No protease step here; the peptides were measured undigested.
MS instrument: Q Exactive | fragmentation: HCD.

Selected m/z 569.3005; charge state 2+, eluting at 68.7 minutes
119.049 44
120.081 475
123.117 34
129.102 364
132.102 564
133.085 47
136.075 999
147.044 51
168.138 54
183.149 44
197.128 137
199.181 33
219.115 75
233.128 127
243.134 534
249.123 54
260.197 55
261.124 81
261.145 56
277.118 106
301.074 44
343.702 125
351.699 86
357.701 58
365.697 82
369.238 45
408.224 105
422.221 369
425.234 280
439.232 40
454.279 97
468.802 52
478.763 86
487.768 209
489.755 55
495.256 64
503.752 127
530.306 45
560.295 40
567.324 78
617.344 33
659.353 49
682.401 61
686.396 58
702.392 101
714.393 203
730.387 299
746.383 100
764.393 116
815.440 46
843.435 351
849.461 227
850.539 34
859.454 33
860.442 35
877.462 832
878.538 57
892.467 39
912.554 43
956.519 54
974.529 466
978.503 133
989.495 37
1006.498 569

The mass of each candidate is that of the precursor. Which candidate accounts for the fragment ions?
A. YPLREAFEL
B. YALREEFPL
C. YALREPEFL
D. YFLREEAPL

A. Matched b and y ions by option: 14 for A, 5 for B, 7 for C and 5 for D.

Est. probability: 99%
Fragment assignments:
ion	m/z
F immonium	120.081
y1	132.102
Y immonium	136.075
a2	233.128
y2-H2O	243.134
internal FE-CO	249.123
b2	261.124
y2	261.145
internal FE	277.118
b6^2	365.697
b7^2	439.232
y8-H2O^2	478.763
y8^2	487.768
b8^2	503.752
b4	530.306
p-H2O^2	560.295
internal PLREA	567.324
b5	659.353
a6	702.392
internal PLREAF	714.393
b6	730.387
y6-H2O	746.383
y6	764.393
a7	849.461
b7	877.462
y8-H2O	956.519
y8	974.529
a8	978.503
b8	1006.498